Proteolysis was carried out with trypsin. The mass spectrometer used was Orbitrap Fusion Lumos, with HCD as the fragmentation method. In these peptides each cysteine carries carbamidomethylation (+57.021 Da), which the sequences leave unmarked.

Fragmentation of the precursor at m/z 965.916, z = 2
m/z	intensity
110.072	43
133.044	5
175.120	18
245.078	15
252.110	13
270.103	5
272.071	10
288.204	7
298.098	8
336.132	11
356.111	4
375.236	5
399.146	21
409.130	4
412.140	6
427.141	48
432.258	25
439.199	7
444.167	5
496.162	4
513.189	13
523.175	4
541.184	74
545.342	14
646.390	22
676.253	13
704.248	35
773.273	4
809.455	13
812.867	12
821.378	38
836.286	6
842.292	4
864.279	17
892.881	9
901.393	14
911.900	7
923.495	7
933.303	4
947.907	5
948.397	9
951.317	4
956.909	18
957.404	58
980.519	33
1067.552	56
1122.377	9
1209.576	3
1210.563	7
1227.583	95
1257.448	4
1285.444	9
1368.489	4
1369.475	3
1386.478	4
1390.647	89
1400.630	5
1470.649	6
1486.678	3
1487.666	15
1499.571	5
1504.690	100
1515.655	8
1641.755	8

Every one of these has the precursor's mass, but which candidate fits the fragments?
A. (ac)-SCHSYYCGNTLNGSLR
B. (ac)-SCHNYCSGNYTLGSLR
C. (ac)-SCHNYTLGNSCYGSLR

(ac)-SCHNYCSGNYTLGSLR, labeled B. Count of matched b and y ions: 10 for A, 25 for B and 14 for C.

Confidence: 0.99
Annotated peaks: 110.072 = Imm-H | 133.044 = Imm-C(cam) | 175.120 = y1 | 252.110 = internal HN | 270.103 = internal CH-CO | 272.071 = b2-H2O | 288.204 = y2 | 298.098 = internal CH | 375.236 = y3 | 399.146 = a3 | 409.130 = b3-H2O | 412.140 = internal CHN | 427.141 = b3 | 432.258 = y4 | 496.162 = b8-NH3 2+ | 513.189 = a4 | 523.175 = b4-H2O | 541.184 = b4 | 545.342 = y5 | 646.390 = y6 | 676.253 = a5 | 704.248 = b5 | 809.455 = y7 | 812.867 = y14-NH3 2+ | 821.378 = y14 2+ | 836.286 = a6 | 864.279 = b6 | 892.881 = y15-NH3 2+ | 901.393 = y15 2+ | 923.495 = y8 | 933.303 = b7-H2O | 951.317 = b7 | 956.909 = p-H2O 2+ | 957.404 = p-NH3 2+ | 980.519 = y9 | 1067.552 = y10 | 1122.377 = b9 | 1209.576 = y11-H2O | 1210.563 = y11-NH3 | 1227.583 = y11 | 1257.448 = a10 | 1285.444 = b10 | 1368.489 = b11-H2O | 1386.478 = b11 | 1390.647 = y12 | 1486.678 = y13-H2O | 1487.666 = y13-NH3 | 1499.571 = b12 | 1504.690 = y13 | 1641.755 = y14